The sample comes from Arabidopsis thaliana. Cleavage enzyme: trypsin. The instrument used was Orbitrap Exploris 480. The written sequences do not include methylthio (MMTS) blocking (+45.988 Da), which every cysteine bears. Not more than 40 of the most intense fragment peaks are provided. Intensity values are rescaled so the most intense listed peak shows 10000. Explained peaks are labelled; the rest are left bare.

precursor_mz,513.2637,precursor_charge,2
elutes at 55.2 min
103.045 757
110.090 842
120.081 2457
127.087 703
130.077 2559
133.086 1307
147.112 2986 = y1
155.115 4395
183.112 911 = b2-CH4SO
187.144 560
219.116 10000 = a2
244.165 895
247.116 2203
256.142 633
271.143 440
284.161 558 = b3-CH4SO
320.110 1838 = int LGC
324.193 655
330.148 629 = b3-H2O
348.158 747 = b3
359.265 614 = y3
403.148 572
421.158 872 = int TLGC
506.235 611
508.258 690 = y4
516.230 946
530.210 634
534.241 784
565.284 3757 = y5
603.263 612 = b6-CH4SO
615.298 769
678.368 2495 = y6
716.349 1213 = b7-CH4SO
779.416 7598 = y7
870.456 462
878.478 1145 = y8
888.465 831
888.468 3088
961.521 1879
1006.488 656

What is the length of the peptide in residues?
Length: 9 residues.

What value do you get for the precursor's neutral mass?
It is 1024.513 Da, since (m/z − 1.00728) × 2 gives that value.

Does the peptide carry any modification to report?
Yes, the following: oxidation on M1.

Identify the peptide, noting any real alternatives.
1. M[+15.9949]VTLGCLVK 99%

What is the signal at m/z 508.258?
The peak at m/z 508.258 is assigned to y4, which represents the last 4 residues (CLVK), charge 1+.